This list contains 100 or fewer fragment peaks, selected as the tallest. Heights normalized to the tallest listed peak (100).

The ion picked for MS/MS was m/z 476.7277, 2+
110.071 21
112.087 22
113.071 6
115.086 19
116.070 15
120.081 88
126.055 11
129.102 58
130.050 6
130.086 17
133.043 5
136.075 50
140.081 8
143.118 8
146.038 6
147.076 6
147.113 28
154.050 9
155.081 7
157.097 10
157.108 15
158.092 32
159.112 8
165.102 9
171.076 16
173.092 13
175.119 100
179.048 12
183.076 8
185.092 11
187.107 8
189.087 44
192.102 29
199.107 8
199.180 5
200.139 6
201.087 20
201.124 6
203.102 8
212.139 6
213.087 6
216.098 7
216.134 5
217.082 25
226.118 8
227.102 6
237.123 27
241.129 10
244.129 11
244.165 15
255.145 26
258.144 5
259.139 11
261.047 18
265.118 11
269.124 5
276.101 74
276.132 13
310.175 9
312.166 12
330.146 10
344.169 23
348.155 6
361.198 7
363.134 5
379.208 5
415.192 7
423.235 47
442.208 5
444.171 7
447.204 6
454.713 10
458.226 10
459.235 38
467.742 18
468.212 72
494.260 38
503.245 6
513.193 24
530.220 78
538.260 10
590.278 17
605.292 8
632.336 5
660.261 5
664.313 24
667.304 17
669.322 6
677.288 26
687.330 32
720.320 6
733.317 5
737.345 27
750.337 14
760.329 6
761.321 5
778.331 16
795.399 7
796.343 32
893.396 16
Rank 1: REEDFTR
Confidence in the match: 99%
Also possible: n/a
Modified residues: none
Chemical formula: C39H61N13O15
Matched intensity: 36%
Taxon: Bos taurus
Observed mass: 951.441 Da
Order not fixed by the main ion series: none
Fragment matches: 175.119 y1; 423.235 y3; 538.260 y4; 667.304 y5; 796.343 y6; 415.192 b3; 530.220 b4; 677.288 b5; 778.331 b6; 157.108 y1-H2O; 158.092 y1-NH3; 259.139 y2-NH3; 269.124 b2-NH3; 513.193 b4-NH3; 660.261 b5-NH3; 330.146 b5-H2O++; 760.329 b6-H2O; 750.337 a6; 468.212 prec-NH3++; 112.087 immonium R-NH3; 120.081 immonium F

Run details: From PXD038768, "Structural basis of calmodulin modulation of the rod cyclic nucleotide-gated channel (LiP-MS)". The sample derives from Bos taurus. Experimental condition: material: rod outer segment membranes. The proteins underwent trypsin digestion. The spectra come from Orbitrap Exploris 480, and fragmentation was by HCD.